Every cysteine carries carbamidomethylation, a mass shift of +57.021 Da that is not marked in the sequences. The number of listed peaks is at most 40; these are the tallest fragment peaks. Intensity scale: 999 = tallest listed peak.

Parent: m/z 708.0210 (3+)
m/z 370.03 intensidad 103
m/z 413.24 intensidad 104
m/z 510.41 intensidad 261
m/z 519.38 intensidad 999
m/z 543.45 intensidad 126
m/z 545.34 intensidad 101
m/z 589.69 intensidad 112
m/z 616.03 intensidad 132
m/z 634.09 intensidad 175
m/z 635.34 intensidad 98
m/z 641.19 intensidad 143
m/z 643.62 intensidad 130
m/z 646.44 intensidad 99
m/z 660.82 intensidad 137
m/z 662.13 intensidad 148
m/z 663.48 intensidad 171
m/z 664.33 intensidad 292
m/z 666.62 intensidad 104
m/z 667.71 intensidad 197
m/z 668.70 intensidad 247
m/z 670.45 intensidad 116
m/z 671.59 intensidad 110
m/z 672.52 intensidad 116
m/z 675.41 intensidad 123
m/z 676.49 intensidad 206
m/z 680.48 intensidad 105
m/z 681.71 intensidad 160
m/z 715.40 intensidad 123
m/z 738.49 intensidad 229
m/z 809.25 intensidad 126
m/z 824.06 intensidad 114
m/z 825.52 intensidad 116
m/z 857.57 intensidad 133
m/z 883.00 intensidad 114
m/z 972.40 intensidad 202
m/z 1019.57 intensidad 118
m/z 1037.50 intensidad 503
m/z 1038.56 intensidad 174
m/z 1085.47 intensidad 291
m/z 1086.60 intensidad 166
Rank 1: SLM[+15.9949]NGPVAADIPDSPPPAAASK
ID confidence: 90%
Not ruled out: nothing close
Matched intensity: 49%
Bonds covered: 8 of 21
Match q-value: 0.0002
Organism: Trypanosoma cruzi
Observed mass: 2121.041 Da
Residues whose order the peaks leave open: S1-V7, P12-D13, P16-K22
Peak identities:
m/z 370.03 intensidad 103 [?]
m/z 413.24 intensidad 104 [y9 2+]
m/z 510.41 intensidad 261 [?]
m/z 519.38 intensidad 999 [y11 2+]
m/z 543.45 intensidad 126 [b11 2+]
m/z 545.34 intensidad 101 [?]
m/z 589.69 intensidad 112 [?]
m/z 616.03 intensidad 132 [?]
m/z 634.09 intensidad 175 [?]
m/z 635.34 intensidad 98 [?]
m/z 641.19 intensidad 143 [y7]
m/z 643.62 intensidad 130 [?]
m/z 646.44 intensidad 99 [?]
m/z 660.82 intensidad 137 [?]
m/z 662.13 intensidad 148 [?]
m/z 663.48 intensidad 171 [?]
m/z 664.33 intensidad 292 [?]
m/z 666.62 intensidad 104 [?]
m/z 667.71 intensidad 197 [?]
m/z 668.70 intensidad 247 [y14 2+]
m/z 670.45 intensidad 116 [?]
m/z 671.59 intensidad 110 [?]
m/z 672.52 intensidad 116 [?]
m/z 675.41 intensidad 123 [?]
m/z 676.49 intensidad 206 [?]
m/z 680.48 intensidad 105 [?]
m/z 681.71 intensidad 160 [?]
m/z 715.40 intensidad 123 [b7]
m/z 738.49 intensidad 229 [y8]
m/z 809.25 intensidad 126 [?]
m/z 824.06 intensidad 114 [?]
m/z 825.52 intensidad 116 [y9]
m/z 857.57 intensidad 133 [b9]
m/z 883.00 intensidad 114 [?]
m/z 972.40 intensidad 202 [b10]
m/z 1019.57 intensidad 118 [?]
m/z 1037.50 intensidad 503 [y11]
m/z 1038.56 intensidad 174 [y11 M+1]
m/z 1085.47 intensidad 291 [b11]
m/z 1086.60 intensidad 166 [b11 M+1]

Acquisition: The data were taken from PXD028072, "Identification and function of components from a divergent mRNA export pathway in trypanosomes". Taxonomy: Trypanosoma cruzi Dm28c. Sample details: strain: Dm28c; genotype: wild type. Digested with trypsin. Mass spectrometer used: LTQ Orbitrap XL ETD. Expect fragment mass errors of up to 0.5 m/z.